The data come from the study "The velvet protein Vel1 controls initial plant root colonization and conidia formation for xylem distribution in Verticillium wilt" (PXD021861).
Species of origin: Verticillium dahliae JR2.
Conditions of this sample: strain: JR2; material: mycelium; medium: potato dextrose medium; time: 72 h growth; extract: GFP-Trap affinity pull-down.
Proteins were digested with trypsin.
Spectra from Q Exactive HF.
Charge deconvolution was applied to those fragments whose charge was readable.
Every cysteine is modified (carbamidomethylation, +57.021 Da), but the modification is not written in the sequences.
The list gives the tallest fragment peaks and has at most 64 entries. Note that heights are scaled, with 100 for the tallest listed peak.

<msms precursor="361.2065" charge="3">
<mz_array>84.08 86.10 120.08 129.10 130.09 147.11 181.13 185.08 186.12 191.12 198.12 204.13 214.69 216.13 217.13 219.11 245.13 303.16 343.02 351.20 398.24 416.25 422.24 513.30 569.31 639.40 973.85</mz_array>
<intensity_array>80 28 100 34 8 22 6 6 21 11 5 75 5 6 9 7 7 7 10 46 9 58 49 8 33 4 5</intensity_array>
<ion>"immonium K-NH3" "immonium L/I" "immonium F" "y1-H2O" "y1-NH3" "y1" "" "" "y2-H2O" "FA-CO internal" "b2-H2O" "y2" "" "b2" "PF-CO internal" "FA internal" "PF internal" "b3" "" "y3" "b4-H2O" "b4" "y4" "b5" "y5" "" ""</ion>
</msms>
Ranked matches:
- KSSLPFAFGK (99%)
Calculated monoisotopic mass: 1080.5968 Da
Bond coverage: 8 of 9
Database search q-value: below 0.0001
Neutral mass: 1080.598 Da
Order taken from the database: K1-S2